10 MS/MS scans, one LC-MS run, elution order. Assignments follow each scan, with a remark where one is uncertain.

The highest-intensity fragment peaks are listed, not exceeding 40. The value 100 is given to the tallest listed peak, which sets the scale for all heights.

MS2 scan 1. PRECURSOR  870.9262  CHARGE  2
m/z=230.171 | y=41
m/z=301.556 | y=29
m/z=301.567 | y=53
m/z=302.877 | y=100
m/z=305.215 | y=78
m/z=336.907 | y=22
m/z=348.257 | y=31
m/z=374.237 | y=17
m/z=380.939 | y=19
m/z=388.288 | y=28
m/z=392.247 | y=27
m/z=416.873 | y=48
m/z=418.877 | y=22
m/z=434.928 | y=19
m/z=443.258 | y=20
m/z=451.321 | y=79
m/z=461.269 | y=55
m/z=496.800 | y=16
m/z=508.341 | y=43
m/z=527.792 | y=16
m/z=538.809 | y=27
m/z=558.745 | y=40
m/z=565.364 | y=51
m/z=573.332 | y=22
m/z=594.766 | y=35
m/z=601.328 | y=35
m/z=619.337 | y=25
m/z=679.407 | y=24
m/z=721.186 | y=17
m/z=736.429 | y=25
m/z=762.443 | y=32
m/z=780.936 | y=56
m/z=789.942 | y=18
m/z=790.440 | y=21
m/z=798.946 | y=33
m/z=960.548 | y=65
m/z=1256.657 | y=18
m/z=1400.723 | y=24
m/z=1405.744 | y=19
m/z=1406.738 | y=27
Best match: [TMTpro]-SSGT[Phospho]PTM[Oxidation]NGGK[TMTpro]
Estimated probability: 0.50
Alternative assignments: [TMTpro]-SS[Phospho]GTPTM[Oxidation]NGGK[TMTpro] (confidence 0.40); [TMTpro]-S[Phospho]SGTPTM[Oxidation]NGGK[TMTpro] (confidence 0.05)
Fragment assignments, taking the likeliest candidate: 451.321 = y1; 508.341 = y2; 565.364 = y3; 679.407 = y4; 392.247 = b1; 762.443 = y5-CH4SO; 960.548 = y7-CH4SO; 594.766 = y8-NH3++; 461.269 = b2-H2O; 619.337 = b4-H3PO4; 305.215 = intact tag

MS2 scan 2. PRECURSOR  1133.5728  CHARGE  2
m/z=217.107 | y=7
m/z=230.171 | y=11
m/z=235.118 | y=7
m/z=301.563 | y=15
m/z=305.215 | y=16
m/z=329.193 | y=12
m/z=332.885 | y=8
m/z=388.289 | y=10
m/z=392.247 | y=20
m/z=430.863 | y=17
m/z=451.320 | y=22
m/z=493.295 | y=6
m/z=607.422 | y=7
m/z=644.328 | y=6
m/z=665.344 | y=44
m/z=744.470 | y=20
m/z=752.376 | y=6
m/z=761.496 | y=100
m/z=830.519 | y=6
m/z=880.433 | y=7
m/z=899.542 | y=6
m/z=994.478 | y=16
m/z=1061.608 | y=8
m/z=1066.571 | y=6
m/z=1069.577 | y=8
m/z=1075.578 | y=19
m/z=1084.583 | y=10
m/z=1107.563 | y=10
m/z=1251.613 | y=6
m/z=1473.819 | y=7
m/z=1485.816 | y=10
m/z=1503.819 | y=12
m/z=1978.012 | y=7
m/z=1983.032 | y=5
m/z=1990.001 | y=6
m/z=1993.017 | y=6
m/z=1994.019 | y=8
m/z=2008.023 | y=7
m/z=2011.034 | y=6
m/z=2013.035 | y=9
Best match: [TMTpro]-STGDSQNLGSSS[Phospho]PGRK[TMTpro]
Estimated probability: 0.98
Fragment assignments: 451.320 = y1; 607.422 = y2; 761.496 = y4; 392.247 = b1; 493.295 = b2; 665.344 = b4; 752.376 = b5; 880.433 = b6; 994.478 = b7; 1107.563 = b8; 1251.613 = b10; 744.470 = y4-NH3; 830.519 = y5-H3PO4; 1061.608 = y8-H3PO4; 1503.819 = y12-H3PO4; 1084.583 = precursor-H3PO4++; 305.215 = intact tag

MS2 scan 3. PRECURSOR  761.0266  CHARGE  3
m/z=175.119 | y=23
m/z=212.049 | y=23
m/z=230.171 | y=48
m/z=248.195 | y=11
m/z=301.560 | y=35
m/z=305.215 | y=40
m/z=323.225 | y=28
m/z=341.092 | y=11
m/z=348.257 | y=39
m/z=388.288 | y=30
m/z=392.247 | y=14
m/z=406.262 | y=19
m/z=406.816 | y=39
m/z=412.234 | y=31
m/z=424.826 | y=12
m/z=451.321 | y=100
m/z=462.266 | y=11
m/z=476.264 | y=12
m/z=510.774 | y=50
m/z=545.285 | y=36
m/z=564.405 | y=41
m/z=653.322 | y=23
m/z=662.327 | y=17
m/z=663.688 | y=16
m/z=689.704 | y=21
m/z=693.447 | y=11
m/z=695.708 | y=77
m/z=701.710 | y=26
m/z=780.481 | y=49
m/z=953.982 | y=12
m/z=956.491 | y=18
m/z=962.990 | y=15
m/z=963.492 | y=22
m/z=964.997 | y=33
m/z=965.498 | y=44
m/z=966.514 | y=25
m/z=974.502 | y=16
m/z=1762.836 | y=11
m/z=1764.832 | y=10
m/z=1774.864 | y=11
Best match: [TMTpro]-TSSSRQS[Phospho]S[Phospho]TDSELK[TMTpro]
Estimated probability: 0.45
Alternative assignments: [TMTpro]-TSSSRQS[Phospho]ST[Phospho]DSELK[TMTpro] (confidence 0.40); [TMTpro]-TSSSRQS[Phospho]STDS[Phospho]ELK[TMTpro] (confidence 0.10)
Fragment assignments, taking the likeliest candidate: 451.321 = y1; 564.405 = y2; 693.447 = y3; 780.481 = y4; 406.262 = b1; 412.234 = b5++; 476.264 = b6++; 510.774 = b7-H3PO4++; 305.215 = intact tag

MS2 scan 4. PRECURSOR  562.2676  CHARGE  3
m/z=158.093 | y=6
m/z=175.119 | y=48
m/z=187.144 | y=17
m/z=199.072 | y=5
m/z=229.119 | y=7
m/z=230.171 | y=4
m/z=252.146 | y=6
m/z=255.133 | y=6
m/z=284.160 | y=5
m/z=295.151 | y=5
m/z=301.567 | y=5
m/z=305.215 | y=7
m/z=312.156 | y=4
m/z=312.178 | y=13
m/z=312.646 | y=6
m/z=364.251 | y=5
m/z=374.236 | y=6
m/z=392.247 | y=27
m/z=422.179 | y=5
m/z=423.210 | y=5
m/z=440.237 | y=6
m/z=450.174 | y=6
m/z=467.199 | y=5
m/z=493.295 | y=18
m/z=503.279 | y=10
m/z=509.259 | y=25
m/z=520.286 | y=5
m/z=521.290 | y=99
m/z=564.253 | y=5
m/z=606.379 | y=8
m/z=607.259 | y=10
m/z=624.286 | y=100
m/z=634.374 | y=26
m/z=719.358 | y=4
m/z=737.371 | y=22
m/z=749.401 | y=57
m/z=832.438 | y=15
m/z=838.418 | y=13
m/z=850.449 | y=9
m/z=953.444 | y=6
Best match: [TMTpro]-SELDTIDS[Phospho]QHR
Estimated probability: 0.99
Fragment assignments: 175.119 = y1; 312.178 = y2; 440.237 = y3; 392.247 = b1; 521.290 = b2; 634.374 = b3; 749.401 = b4; 850.449 = b5; 158.093 = y1-NH3; 295.151 = y2-NH3; 423.210 = y3-NH3; 509.259 = y4-H3PO4; 255.133 = y4-H3PO4++; 624.286 = y5-H3PO4; 312.646 = y5-H3PO4++; 737.371 = y6-H3PO4; 838.418 = y7-H3PO4; 953.444 = y8-H3PO4; 503.279 = b2-H2O; 832.438 = b5-H2O; 364.251 = a1; 493.295 = a2; 606.379 = a3; 229.119 = int(LD); 305.215 = intact tag

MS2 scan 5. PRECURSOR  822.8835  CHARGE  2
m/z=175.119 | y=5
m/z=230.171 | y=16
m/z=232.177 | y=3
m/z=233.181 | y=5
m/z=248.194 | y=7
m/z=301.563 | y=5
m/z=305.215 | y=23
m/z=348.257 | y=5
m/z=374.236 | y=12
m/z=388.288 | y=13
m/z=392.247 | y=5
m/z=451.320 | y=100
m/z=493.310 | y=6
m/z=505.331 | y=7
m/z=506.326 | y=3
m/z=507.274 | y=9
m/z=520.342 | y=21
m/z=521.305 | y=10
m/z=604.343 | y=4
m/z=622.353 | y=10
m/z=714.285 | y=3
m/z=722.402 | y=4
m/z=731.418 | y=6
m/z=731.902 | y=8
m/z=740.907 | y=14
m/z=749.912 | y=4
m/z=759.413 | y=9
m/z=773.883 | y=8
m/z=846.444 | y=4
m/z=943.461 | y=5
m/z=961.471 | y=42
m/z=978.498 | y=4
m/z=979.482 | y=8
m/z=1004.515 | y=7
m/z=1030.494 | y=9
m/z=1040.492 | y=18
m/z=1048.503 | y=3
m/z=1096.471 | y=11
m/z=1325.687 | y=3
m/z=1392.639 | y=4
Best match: [TMTpro]-SDGIS[Phospho]SVYYNR
Estimated probability: 0.35
Alternative assignments: [TMTpro]-SDGISS[Phospho]VYYNR (confidence 0.20); [TMTpro]-SDGISSVY[Phospho]YNR (confidence 0.15); [TMTpro]-SDGISSVYY[Phospho]NR (confidence 0.15)
Fragment assignments, taking the likeliest candidate: 175.119 = y1; 392.247 = b1; 507.274 = b2; 1030.494 = b7; 773.883 = precursor-H3PO4++; 305.215 = intact tag

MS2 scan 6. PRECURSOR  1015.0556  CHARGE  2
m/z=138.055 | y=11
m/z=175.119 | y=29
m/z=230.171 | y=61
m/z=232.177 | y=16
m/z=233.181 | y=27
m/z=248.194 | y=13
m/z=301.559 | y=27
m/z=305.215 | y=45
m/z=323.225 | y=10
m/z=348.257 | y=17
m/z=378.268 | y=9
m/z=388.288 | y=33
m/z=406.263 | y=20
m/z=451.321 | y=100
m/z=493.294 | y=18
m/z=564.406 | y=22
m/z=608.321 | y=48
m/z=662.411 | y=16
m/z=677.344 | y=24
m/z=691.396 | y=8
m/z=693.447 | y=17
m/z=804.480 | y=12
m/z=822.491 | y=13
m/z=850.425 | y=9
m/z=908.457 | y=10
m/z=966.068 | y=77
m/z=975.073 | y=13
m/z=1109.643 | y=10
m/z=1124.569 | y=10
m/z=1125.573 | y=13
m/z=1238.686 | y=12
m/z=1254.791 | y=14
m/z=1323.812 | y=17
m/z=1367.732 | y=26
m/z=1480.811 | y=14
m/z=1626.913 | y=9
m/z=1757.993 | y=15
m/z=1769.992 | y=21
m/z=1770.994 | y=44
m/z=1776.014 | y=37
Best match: [TMTpro]-TSDS[Phospho]K[TMTpro]EEIK[TMTpro]
Estimated probability: 0.99
Fragment assignments: 451.321 = y1; 564.406 = y2; 693.447 = y3; 822.491 = y4; 1254.791 = y5; 406.263 = b1; 493.294 = b2; 608.321 = b3; 804.480 = y4-H2O; 1323.812 = y6-H3PO4; 662.411 = y6-H3PO4++; 677.344 = b4-H3PO4; 1109.643 = b5-H3PO4; 1238.686 = b6-H3PO4; 1367.732 = b7-H3PO4; 1480.811 = b8-H3PO4; 378.268 = a1; 966.068 = precursor-H3PO4++; 691.396 = int(K[TMTpro]EE); 305.215 = intact tag

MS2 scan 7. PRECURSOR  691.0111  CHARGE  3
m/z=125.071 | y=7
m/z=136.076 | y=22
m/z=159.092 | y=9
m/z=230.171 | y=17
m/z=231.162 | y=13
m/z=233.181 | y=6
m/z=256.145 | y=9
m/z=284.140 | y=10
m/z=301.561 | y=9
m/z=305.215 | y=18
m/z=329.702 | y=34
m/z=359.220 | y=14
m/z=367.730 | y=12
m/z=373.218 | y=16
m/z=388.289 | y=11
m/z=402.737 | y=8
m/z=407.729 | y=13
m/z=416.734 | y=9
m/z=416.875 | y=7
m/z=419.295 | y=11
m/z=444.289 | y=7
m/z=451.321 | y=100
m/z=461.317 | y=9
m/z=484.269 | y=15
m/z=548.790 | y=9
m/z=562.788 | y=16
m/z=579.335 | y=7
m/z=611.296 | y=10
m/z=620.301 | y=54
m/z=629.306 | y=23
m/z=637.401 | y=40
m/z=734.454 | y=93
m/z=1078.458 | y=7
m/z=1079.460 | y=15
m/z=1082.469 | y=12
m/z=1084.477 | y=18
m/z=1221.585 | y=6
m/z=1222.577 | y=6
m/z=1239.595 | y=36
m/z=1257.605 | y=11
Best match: [TMTpro]-RQS[Phospho]SSYEDPWK[TMTpro]
Estimated probability: 0.95
Fragment assignments: 451.321 = y1; 637.401 = y2; 734.454 = y3; 367.730 = y3++; 461.317 = b1; 231.162 = b1++; 359.220 = y3-NH3++; 329.702 = b3-H3PO4++; 373.218 = b4-H3PO4++; 416.734 = b5-H3PO4++; 562.788 = b7-H3PO4++; 1239.595 = b8-H3PO4; 620.301 = b8-H3PO4++; 256.145 = int(PW-CO); 284.140 = int(PW); 136.076 = imm Y; 159.092 = imm W; 305.215 = intact tag

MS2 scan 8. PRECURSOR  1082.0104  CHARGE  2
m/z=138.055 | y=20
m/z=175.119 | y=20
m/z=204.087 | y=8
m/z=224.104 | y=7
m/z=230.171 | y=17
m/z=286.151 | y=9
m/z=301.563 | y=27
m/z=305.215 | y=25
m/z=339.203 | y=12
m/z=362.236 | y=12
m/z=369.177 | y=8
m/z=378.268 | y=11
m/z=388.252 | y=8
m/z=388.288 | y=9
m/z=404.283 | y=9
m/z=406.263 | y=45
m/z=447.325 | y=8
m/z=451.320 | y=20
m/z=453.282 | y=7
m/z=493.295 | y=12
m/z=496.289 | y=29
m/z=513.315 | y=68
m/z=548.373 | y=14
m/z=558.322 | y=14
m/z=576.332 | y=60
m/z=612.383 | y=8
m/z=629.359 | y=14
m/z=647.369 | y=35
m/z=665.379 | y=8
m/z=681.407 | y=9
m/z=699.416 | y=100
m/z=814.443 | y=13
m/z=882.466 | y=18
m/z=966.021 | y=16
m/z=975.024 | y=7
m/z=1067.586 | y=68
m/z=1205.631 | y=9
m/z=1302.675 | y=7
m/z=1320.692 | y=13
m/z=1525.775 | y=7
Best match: [TMTpro]-TST[Phospho]APSS[Phospho]PGVDSVPLQR
Estimated probability: 0.75
Alternative assignments: [TMTpro]-TSTAPS[Phospho]S[Phospho]PGVDSVPLQR (confidence 0.15); [TMTpro]-TST[Phospho]APS[Phospho]SPGVDSVPLQR (confidence 0.10)
Fragment assignments, taking the likeliest candidate: 175.119 = y1; 513.315 = y4; 612.383 = y5; 699.416 = y6; 814.443 = y7; 1067.586 = y10; 406.263 = b1; 493.295 = b2; 286.151 = y2-NH3; 496.289 = y4-NH3; 681.407 = y6-H2O; 1320.692 = y13-H3PO4; 576.332 = b3-H3PO4; 647.369 = b4-H3PO4; 378.268 = a1; 339.203 = int(PLQ); 369.177 = int(PGVD); 305.215 = intact tag

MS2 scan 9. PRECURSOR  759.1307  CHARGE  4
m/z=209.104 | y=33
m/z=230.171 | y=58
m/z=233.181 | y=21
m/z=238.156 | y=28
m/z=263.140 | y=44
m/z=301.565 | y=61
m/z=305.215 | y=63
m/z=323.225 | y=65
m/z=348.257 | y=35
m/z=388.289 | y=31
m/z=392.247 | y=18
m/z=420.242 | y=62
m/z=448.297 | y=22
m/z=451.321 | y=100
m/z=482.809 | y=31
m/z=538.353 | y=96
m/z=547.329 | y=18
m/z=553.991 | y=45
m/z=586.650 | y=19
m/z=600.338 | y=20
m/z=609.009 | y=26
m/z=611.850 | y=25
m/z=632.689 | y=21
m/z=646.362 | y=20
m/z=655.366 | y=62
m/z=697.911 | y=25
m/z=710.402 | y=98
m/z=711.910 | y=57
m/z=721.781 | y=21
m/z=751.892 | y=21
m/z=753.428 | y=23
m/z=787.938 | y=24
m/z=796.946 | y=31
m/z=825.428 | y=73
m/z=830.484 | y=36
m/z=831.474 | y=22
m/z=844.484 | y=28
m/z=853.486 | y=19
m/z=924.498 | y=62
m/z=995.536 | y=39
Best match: [TMTpro]-SAK[TMTpro]S[Phospho]EESLTS[Phospho]LHAVDGDSK[TMTpro]
Estimated probability: 0.70
Alternative assignments: [TMTpro]-SAK[TMTpro]S[Phospho]EESLT[Phospho]SLHAVDGDSK[TMTpro] (confidence 0.20)
Fragment assignments, taking the likeliest candidate: 451.321 = y1; 538.353 = y2; 710.402 = y4; 825.428 = y5; 924.498 = y6; 995.536 = y7; 392.247 = b1; 448.297 = b3++; 482.809 = b4-H3PO4++; 547.329 = b5-H3PO4++; 611.850 = b6-H3PO4++; 655.366 = b7-H3PO4++; 711.910 = b8-H3PO4++; 751.892 = b8-H2O++; 209.104 = int(HA); 305.215 = intact tag

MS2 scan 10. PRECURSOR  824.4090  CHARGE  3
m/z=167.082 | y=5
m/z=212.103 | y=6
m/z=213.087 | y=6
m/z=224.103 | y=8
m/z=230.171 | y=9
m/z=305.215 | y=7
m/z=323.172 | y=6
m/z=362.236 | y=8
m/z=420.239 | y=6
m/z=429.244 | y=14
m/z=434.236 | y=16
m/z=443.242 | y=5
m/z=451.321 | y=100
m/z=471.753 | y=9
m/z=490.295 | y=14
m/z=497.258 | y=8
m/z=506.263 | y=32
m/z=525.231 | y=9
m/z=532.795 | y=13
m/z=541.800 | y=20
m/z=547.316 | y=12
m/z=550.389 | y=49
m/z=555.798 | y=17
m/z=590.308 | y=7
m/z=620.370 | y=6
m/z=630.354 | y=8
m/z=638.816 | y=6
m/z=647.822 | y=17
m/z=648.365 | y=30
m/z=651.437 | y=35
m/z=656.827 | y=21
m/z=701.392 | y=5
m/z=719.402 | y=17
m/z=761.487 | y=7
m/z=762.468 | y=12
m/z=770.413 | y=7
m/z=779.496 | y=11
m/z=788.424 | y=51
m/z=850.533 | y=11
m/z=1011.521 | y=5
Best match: [TMTpro]-GQGTAS[Phospho]PGSVS[Phospho]DLAQTVK[TMTpro]
Estimated probability: 0.50
Alternative assignments: [TMTpro]-GQGTAS[Phospho]PGS[Phospho]VSDLAQTVK[TMTpro] (confidence 0.45)
Fragment assignments, taking the likeliest candidate: 451.321 = y1; 550.389 = y2; 651.437 = y3; 779.496 = y4; 850.533 = y5; 362.236 = b1; 490.295 = b2; 547.316 = b3; 648.365 = b4; 719.402 = b5; 761.487 = y4-H2O; 762.468 = y4-NH3; 630.354 = b4-H2O; 701.392 = b5-H2O; 788.424 = b6-H3PO4; 620.370 = a4; 305.215 = intact tag

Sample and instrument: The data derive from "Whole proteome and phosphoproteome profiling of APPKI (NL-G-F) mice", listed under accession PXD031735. The biological source of the sample is Mus musculus. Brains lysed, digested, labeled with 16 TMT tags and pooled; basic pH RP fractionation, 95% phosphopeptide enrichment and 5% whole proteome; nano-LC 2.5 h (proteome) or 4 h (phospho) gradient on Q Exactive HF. Sample conditions: material: brain. The digesting enzyme was trypsin. The measurements used Q Exactive HF as the mass spectrometer and HCD for fragmentation.